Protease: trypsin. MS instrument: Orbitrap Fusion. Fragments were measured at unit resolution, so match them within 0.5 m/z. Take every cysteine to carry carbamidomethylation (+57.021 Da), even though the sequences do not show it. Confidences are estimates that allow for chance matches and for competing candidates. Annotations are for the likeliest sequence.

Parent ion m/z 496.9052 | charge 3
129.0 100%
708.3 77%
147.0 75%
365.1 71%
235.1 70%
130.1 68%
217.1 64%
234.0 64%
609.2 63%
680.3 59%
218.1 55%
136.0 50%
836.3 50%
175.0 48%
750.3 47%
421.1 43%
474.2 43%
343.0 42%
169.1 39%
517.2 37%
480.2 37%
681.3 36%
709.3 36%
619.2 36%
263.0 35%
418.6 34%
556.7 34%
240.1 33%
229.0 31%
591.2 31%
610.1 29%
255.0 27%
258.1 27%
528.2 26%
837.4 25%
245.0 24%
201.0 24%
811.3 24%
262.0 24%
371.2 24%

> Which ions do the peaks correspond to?
147.0: y1 | 218.1: y2 | 365.1: y3 | 480.2: y4 | 609.2: y5 | 708.3: y6 | 836.3: y7 | 418.6: y7^2 | 556.7: y9^2 | 262.0: b2 | 129.0: y1-H2O | 201.0: y2-NH3 | 245.0: b2-NH3 | 234.0: a2 | 610.1: y5+i | 709.3: y6+i | 837.4: y7+i

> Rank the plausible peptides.
NFDFEKVEDFAK (prob. 0.99)

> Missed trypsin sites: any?
Total missed: 1 (after K6).

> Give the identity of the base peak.
m/z 129.0: y1-H2O, the last residue (K), charge 1+ after loss of water.

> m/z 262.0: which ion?
m/z 262.0 = b2; the first 2 residues (NF), charge 1+.